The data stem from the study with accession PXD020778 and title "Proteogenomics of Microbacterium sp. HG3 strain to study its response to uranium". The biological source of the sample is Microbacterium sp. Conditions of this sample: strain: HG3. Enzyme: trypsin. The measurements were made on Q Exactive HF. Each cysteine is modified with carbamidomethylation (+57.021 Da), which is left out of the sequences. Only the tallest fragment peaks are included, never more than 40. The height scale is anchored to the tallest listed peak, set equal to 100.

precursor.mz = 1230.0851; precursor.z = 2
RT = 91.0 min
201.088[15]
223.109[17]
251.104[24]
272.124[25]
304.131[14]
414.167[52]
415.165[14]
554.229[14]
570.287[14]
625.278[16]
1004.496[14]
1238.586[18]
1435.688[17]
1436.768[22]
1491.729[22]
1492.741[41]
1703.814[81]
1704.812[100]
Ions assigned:
  1004.496 y_9
  1238.586 y_11 +SF
  1491.729 y_14 +GPV
  1703.814 y_16 +PD
  251.104 b_2 +SY
  414.167 b_3 +Y
  223.109 a_2
  1704.812 y_16 13C
Putative IDs:
1. SYYISAAPDGPVSFGQLDSIEDK (good)
Modified residues: none | Chemical formula: C110H163N25O39 | Mass error: +0.7 ppm | Bonds covered: 6 of 22 | Order taken from the database: S1-Y2, I4-A7, P8-D9, G10-V12, S13-F14, G15-K23